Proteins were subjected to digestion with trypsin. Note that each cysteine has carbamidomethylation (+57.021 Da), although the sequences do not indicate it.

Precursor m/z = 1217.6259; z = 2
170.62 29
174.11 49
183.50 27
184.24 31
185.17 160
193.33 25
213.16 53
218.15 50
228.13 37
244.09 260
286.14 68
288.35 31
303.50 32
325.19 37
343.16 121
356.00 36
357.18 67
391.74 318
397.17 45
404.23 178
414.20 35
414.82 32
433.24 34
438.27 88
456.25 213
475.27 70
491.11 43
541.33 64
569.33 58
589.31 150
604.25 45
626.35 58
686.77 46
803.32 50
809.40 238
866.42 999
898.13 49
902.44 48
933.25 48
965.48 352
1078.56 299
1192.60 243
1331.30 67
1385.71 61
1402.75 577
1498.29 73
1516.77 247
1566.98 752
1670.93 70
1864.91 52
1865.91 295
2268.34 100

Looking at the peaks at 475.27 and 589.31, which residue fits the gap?
Between the peaks lies a gap of 114.04, matching asparagine (N), for which the residue mass is 114.04.

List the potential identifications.
IVQDLGYENPLNLVGGYNAWAK, 0.99

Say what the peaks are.
218.15 y2 | 404.23 y3 | 475.27 y4 | 589.31 y5 | 809.40 y7 | 866.42 y8 | 965.48 y9 | 1078.56 y10 | 1192.60 y11 | 1402.75 y13 | 1516.77 y14 | 1865.91 y17 | 213.16 b2 | 456.25 b4 | 569.33 b5 | 626.35 b6 | 1385.71 y13-17 | 185.17 a2 | 541.33 a5 | 228.13 int VQ | 244.09 int QD | 286.14 int DLG | 325.19 int NPL | 343.16 int VQD | 357.18 int QDL | 414.20 int QDLG | 438.27 int PLNL